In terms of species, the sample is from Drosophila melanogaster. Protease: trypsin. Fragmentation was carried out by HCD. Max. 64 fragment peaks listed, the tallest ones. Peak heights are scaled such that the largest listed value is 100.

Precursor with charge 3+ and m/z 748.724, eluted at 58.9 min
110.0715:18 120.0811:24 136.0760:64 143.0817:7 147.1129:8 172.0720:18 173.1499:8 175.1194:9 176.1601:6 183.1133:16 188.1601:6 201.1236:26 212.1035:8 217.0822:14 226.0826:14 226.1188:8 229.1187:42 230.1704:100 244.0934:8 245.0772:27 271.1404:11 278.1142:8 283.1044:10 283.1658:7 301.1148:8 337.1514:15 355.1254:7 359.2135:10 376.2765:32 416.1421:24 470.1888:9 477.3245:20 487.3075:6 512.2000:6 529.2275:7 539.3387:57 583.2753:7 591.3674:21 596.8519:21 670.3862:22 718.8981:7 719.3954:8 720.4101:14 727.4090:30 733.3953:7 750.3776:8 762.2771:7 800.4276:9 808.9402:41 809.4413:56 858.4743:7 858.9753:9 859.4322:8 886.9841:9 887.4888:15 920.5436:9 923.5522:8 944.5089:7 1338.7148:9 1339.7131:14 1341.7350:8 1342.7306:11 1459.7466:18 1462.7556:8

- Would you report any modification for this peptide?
  Yes, record a TMT 6/10/11-plex tag on K11 and a TMT 6/10/11-plex tag on K15.

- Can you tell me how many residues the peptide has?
  Number of residues: 15.

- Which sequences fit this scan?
  * IDENGVYNFDK(tmt)ENTK(tmt) 99%

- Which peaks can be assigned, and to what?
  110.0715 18 unknown
120.0811 24 imm F
136.0760 64 imm Y
143.0817 7 unknown
147.1129 8 unknown
172.0720 18 internal-NG
173.1499 8 unknown
175.1194 9 unknown
176.1601 6 unknown
183.1133 16 unknown
188.1601 6 unknown
201.1236 26 a2+
212.1035 8 unknown
217.0822 14 internal-DE-CO
226.0826 14 internal-EN-H2O
226.1188 8 unknown
229.1187 42 b2+
230.1704 100 cleaved tag
244.0934 8 internal-EN
245.0772 27 internal-DE
271.1404 11 internal-NGV
278.1142 8 internal-YN
283.1044 10 internal-ENG-H2O
283.1658 7 unknown
301.1148 8 internal-ENG
337.1514 15 unknown
355.1254 7 unknown
359.2135 10 unknown
376.2765 32 y1+
416.1421 24 internal-DENG
470.1888 9 unknown
477.3245 20 y2+
487.3075 6 internal-K(tmt)E
512.2000 6 b5-NH3+
529.2275 7 b5+
539.3387 57 y5++
583.2753 7 unknown
591.3674 21 y3+
596.8519 21 y6++
670.3862 22 y7++
718.8981 7 y8-NH3++
719.3954 8 y8-NH3++ 13C
720.4101 14 y4+
727.4090 30 y8++
733.3953 7 unknown
750.3776 8 unknown
762.2771 7 unknown
800.4276 9 y9-NH3++
808.9402 41 y9++
809.4413 56 y9++ 13C
858.4743 7 y10++
858.9753 9 y10++ 13C
859.4322 8 unknown
886.9841 9 y11++
887.4888 15 y11++ 13C
920.5436 9 unknown
923.5522 8 unknown
944.5089 7 unknown
1338.7148 9 unknown
1339.7131 14 unknown
1341.7350 8 unknown
1342.7306 11 unknown
1459.7466 18 unknown
1462.7556 8 unknown

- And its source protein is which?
  Dipeptidyl peptidase 3 (DppIII, Q9VHR8), residues 519 to 533 (not unique: other genes encoding it, 2).